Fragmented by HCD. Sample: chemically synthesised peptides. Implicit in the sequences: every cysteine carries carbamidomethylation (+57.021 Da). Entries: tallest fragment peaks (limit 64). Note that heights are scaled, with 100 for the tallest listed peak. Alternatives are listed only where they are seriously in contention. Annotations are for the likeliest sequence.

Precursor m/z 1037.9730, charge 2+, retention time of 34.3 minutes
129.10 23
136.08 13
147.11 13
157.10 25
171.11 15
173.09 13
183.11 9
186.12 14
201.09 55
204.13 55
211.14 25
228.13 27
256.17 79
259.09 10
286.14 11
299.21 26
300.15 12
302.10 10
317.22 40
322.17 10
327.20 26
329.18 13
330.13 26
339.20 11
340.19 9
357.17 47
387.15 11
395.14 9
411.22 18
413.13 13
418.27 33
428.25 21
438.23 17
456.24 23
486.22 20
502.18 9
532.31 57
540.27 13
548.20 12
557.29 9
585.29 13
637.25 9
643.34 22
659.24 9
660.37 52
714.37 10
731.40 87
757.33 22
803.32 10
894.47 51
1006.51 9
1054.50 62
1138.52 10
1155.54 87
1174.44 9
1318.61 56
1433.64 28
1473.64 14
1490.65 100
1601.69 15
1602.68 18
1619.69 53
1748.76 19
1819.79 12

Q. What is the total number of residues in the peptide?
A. Residue count: 19.

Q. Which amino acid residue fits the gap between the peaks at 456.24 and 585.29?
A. The gap comes to 129.05. The residue that fits is glutamate (E), residue mass 129.04.

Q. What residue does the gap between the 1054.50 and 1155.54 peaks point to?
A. Difference 101.04, in line with threonine (T) (residue mass 101.05).

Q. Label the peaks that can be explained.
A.
m/z 129.10: a2
m/z 136.08: immonium Y
m/z 147.11: y1
m/z 157.10: b2
m/z 171.11: int. VA
m/z 173.09: int. AE-CO
m/z 186.12: y2-H2O
m/z 201.09: int. AE
m/z 204.13: y2
m/z 228.13: int. GVA
m/z 256.17: b3
m/z 259.09: int. EE
m/z 299.21: y3-H2O
m/z 300.15: int. VAE
m/z 302.10: int. EGD
m/z 317.22: y3
m/z 327.20: b4
m/z 329.18: int. NTL
m/z 330.13: int. AEE
m/z 357.17: int. GVAE
m/z 387.15: int. AEEG
m/z 395.14: int. CYA
m/z 418.27: y4
m/z 428.25: a5
m/z 438.23: b5-H2O
m/z 456.24: b5
m/z 532.31: y5
m/z 557.29: a6
m/z 585.29: b6
m/z 643.34: y6-NH3
m/z 660.37: y6
m/z 714.37: y7-NH3
m/z 731.40: y7
m/z 757.33: b8
m/z 894.47: y8
m/z 1054.50: y9
m/z 1138.52: y10-NH3
m/z 1155.54: y10
m/z 1318.61: y11
m/z 1433.64: y12
m/z 1473.64: y13-NH3
m/z 1490.65: y13
m/z 1601.69: y14-H2O
m/z 1602.68: y14-NH3
m/z 1619.69: y14
m/z 1748.76: y15
m/z 1819.79: y16

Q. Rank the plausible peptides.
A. VGVAEEGDYTCYAQNTLGK (confidence 0.99)

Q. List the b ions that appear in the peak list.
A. b2, b3, b4, b5, b6 and b8.

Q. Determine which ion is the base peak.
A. The ion observed at m/z 1490.65 is y13. It represents the last 13 residues (GDYTCYAQNTLGK), charge 1+.

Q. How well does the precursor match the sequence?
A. The computed m/z is 1037.9729; the error is therefore +0.1 ppm.

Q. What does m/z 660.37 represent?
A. The peak at m/z 660.37 is assigned to y6, which represents the last 6 residues (QNTLGK), charge 1+.